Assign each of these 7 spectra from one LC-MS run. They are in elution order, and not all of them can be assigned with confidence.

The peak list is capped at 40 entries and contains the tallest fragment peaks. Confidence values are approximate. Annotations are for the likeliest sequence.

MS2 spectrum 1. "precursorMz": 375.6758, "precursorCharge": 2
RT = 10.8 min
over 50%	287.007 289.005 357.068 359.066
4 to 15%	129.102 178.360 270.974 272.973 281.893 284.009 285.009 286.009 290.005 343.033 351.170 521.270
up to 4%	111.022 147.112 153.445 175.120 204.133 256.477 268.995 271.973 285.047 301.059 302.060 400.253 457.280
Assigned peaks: 129.102 is y1-H2O | 147.112 is y1 | 204.133 is y2 | 351.170 is y3 | 400.253 is y4-CH4SO | 457.280 is y5-CH4SO | 521.270 is y5
Leading candidate: NDGLM(ox)GK
Est. probability: 80%

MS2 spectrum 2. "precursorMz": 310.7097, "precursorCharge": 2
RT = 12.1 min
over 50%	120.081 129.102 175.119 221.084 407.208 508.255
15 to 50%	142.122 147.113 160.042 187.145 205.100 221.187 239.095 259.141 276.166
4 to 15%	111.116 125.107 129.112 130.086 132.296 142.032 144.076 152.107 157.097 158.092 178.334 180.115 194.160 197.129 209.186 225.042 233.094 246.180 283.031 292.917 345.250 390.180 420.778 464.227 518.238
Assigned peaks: none
Leading candidate: no reliable match

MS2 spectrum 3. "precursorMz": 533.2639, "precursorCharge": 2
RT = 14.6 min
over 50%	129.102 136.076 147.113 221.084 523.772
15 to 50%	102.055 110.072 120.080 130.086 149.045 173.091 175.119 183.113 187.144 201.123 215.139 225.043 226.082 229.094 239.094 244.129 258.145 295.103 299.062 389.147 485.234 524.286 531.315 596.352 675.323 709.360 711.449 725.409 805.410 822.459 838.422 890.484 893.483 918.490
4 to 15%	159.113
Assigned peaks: 102.055 is a1 | 129.102 is y1-H2O | 130.086 is y1-NH3 | 136.076 is immonium Y | 147.113 is y1 | 226.082 is b2-H2O | 258.145 is y2-H2O | 389.147 is b3-H2O | 531.315 is y5 | 805.410 is y7-NH3
Leading candidate: ENYQALAEK
Est. probability: 70%

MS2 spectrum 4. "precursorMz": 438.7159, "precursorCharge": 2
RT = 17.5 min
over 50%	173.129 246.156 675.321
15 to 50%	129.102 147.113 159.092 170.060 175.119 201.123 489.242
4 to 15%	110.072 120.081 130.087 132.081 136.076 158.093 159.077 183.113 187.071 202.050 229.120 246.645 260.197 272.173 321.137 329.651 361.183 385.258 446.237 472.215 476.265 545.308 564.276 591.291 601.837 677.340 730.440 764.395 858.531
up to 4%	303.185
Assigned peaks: 158.093 is y1-NH3 | 159.077 is a2 | 175.119 is y1 | 187.071 is b2 | 476.265 is y4 | 591.291 is y5
Leading candidate: DAVDIMGR
Est. probability: 75%

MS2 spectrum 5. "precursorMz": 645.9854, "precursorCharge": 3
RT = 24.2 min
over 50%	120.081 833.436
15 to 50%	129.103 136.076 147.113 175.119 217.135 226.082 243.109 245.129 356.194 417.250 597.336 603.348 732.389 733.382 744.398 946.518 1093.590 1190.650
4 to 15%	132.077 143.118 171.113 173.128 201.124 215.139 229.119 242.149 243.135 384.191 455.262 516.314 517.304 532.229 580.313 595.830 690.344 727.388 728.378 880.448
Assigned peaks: none
Leading candidate: unidentified

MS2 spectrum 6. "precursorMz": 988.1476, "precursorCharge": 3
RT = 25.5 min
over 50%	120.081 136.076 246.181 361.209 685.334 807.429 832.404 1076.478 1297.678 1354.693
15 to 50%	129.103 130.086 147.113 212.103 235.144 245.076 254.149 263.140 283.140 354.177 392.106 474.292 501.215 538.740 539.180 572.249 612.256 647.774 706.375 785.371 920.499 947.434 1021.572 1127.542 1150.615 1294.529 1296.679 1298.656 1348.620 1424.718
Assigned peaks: none
Leading candidate: no confident match
Part of the spectrum fits: NPAAM(ox)ALFDEMALSLGFETITTM(ox)IDVK [z=3] - 147.113 is y1 | 212.103 is b2 | 246.181 is y2 | 283.140 is b3 | 354.177 is b4 | 361.209 is y3 | 474.292 is y4 | 501.215 is b5 | 572.249 is b6 | 685.334 is b7 | 832.404 is b8 | 947.434 is b9 | 1076.478 is b10

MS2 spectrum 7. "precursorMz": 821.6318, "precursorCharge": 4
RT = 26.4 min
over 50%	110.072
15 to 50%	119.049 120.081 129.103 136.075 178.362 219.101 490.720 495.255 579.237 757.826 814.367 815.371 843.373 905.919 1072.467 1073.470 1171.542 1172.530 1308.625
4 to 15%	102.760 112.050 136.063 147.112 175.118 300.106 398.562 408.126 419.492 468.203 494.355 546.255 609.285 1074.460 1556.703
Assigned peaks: none
Leading candidate: unknown

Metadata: Sample source (organism): Vibrio cholerae O1 biovar El Tor str. N16961. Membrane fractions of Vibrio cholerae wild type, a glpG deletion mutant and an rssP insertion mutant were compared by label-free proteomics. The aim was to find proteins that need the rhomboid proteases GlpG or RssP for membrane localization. Cells lysed by French Press, membranes pelleted by ultracentrifugation, SDS-PAGE gel cut into 10 bands, in-gel trypsin digestion, nanoLC-MS/MS on Orbitrap Fusion Lumos, data-dependent acquisition. The sample: strain: N16961; material: membrane fraction; fraction: gel band 10. Digestion: trypsin. Measured on Orbitrap Fusion Lumos.